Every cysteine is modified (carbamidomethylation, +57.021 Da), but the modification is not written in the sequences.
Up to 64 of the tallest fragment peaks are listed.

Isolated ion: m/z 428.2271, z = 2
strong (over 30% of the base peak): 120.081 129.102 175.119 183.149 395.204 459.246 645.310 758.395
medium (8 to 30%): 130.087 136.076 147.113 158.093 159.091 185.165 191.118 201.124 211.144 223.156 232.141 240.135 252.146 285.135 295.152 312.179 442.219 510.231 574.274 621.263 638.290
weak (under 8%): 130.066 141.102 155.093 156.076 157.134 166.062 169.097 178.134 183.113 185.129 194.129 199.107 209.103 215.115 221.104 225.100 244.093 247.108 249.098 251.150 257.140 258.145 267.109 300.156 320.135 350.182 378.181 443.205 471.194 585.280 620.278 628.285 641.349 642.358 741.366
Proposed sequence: PLADFHR
Probability: 99%
Competing matches: none close
Modifications: none | Chemical formula: C39H58N12O10 | Precursor mass error: -0.3 ppm | Bonds covered: 6 of 6 | From protein: Peptidase B (pepB, B4EZU1) | Termini: one end was not made by the enzyme | Residues the ladder does not order: none
Identified fragments: imm F 120.08, internal LA-CO 157.13, y1-NH3 158.09, y1 175.12, a2 183.15, internal LA 185.13, b2 211.14, internal FH-CO 257.14, internal FH 285.14, y2-NH3 295.15, internal LAD 300.16, y2 312.18, y3-NH3 442.22, y3 459.25, y4 574.27, y5-NH3 628.29, y5 645.31, y6-NH3 741.37, y6 758.40

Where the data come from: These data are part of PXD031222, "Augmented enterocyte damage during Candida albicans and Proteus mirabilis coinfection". Species listed for the study: Candida albicans and Proteus mirabilis HI4320. Experimental condition: strain: HI4320; medium: KBM cell culture medium; treatment: none (unconditioned medium); time: 5 h. For digestion, trypsin was used. Instrument: Q Exactive HF.